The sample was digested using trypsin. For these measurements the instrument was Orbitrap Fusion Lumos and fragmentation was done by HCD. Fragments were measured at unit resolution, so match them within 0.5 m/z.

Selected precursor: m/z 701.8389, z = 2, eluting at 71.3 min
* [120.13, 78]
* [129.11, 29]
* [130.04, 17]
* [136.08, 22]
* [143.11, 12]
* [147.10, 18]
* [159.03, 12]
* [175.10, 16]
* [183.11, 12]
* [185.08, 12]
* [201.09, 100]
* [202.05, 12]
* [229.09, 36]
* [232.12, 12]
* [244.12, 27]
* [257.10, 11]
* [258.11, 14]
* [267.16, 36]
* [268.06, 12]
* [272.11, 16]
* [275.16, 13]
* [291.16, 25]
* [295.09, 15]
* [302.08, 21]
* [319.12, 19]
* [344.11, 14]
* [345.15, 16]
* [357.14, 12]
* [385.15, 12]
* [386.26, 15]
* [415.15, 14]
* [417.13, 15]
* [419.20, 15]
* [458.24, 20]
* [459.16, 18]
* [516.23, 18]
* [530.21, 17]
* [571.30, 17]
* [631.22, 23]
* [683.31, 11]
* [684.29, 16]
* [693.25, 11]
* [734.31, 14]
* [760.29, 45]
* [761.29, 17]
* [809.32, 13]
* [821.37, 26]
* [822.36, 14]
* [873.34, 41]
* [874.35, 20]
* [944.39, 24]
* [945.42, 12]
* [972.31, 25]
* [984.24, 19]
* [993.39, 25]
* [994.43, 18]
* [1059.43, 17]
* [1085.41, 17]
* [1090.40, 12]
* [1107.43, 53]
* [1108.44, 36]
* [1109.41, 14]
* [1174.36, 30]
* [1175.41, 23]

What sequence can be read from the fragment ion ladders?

At charge 2+, a precursor m/z of 701.8389 gives a neutral mass of 1401.663 Da.

y series, reading in from the C-terminus, initial value water plus a proton (19.018):
y1 147.10: +128.08 = K/Q
y2 275.16: +128.06 = K/Q
y4 516.23: +241.07 = a mass that would fit K/Q + L/I
y5 631.22: +114.99 = D
y6 760.29: +129.07 = E
y7 873.34: +113.05 = L/I
y8 944.39: +71.05 = A
y9 1059.43: +115.04 = D
y10 1174.36: +114.93 = D
Interval from the last y ion to the full peptide (MH+): 228.31 = a mass that would fit D + L/I, or E + V, or M + P, or N + N

b ions: N-terminus first, starting mass one proton (1.007):
b2 229.09: +228.08 = a mass that would fit D + L/I, or E + V, or M + P, or N + N
b3 344.11: +115.02 = D

Together the steps give (228.08 Da)DDALED(241.07 Da)(K/Q)(K/Q), with each open stretch written as its mass. Read L as L or I.

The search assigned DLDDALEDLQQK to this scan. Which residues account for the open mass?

DL accounts for the 228.08 gap (calc. 228.111).
LQ accounts for the 241.07 gap (calc. 241.143).
The whole peptide comes to 1401.662 Da, against 1401.663 measured.

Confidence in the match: 99%
Fragment ions:
ion	m/z
y1	147.10
y2	275.16
y4	516.23
y5	631.22
y6	760.29
y7	873.34
y8	944.39
y9	1059.43
y10	1174.36
b2	229.09
b3	344.11
y2-H2O	257.10
y3-H2O	385.15
a2	201.09
a9	972.31
b5 or y9^2+	530.21
y6 13C	761.29
y7 13C	874.35
y8 13C	945.42
y10 13C	1175.41